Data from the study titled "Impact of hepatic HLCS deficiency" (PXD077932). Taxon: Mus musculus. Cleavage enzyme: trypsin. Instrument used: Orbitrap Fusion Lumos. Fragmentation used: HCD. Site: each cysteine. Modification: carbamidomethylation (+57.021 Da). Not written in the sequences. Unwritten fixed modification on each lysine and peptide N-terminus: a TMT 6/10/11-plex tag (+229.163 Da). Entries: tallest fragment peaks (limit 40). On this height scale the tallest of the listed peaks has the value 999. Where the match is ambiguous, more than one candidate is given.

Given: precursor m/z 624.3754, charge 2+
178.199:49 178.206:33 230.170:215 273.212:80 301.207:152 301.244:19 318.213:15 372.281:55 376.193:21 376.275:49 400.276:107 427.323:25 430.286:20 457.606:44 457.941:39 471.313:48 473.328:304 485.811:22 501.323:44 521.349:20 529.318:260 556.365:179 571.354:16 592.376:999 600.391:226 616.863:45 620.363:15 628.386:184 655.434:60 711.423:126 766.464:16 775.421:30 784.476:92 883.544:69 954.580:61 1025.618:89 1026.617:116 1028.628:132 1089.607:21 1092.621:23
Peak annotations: p-CH4SO²⁺ (592.38), y2 (473.33), b3 (529.32), a4 (600.39), cleaved tag (230.17), b4 (628.39), y3-CH4SO (556.37), b1 (301.21), b5-CH4SO (711.42), b2 (400.28), y5-CH4SO (784.48), a1 (273.21), y6-CH4SO (883.54), y4-CH4SO (655.43), a2 (372.28), y1 (376.28), a3 (501.32), b5 (775.42), y3 (620.36)
Rank 1: AVEVM[+15.9949]PK
Probability: 0.99
Close rivals: nothing close
Precursor mass error: +0.1 ppm
Intensity explained: 79%